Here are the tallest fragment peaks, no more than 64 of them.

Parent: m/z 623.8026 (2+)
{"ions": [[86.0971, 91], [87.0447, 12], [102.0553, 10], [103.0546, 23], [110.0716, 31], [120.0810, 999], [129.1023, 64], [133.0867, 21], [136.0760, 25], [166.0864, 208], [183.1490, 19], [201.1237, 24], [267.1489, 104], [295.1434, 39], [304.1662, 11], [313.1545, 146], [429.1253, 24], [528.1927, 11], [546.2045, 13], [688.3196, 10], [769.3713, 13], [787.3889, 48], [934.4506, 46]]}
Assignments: imm. F = 120.0810, y1 = 166.0864, y2 = 313.1545, imm. L/I = 86.0971, b7 = 787.3889, b8 = 934.4506, y2-18 = 295.1434, internal TV = 201.1237, b7-18 = 769.3713, b6 = 688.3196
Rank 1: IKDDDTVFFF, probability 0.85 or anything else, probability 0.15
Modifications: none | Molecular formula: C60H83N11O18 | Calculated mass: 1245.5918 Da | Precursor mass error: -0.9 ppm | Matched intensity: 82% | Bond coverage: 4 of 9 | Protein match: 2,3-bisphosphoglycerate-independent phosphoglycerate mutase (BJF96_g4189, A0A2J8C680) | Location: 255-264 | Neutral mass: 1245.591 Da | Peptide ends: one end was not made by the enzyme | Stretches of unproven order: I1-T6

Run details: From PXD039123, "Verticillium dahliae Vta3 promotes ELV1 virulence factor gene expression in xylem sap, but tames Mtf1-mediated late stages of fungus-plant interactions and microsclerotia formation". The specimen is from Verticillium dahliae JR2. Recorded for this sample: strain: JR2; material: mycelium; medium: potato dextrose medium; time: 5 days growth; extract: GFP-Trap pull-down eluate. Digestion: trypsin. Mass spectrometer used: Q Exactive HF. Fragment m/z values are singly charged equivalents where a charge could be assigned, and as recorded otherwise.